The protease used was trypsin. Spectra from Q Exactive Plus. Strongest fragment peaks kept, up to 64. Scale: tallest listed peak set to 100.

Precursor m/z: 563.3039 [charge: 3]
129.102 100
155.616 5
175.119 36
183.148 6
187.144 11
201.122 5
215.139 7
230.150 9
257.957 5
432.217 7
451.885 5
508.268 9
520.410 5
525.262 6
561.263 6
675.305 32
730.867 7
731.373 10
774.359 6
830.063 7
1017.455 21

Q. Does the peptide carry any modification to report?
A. None.

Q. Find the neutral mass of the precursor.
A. 1686.890 Da, obtained as 3 × (m/z − 1.00728).

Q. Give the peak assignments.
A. 175.119 (y1), 432.217 (y4), 561.263 (y5), 675.305 (y6), 730.867 (y13++), 731.373 (y13++ 13C), 774.359 (y7), 1017.455 (y9)

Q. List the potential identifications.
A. KVTITKNEVNEAADR
Match probability: 0.99

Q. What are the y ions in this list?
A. y1, y4, y5, y6, y7, y9 and y13.

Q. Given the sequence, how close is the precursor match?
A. Using the theoretical m/z of 563.3040, one obtains an error of -0.1 ppm.

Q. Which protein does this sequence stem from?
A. ATP-dependent zinc metalloprotease FtsH (ftsH, A0A6B9XNC3), residues 405 to 419.

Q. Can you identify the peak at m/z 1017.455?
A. That peak, m/z 1017.455, is y9: the last 9 residues (NEVNEAADR), charge 1+.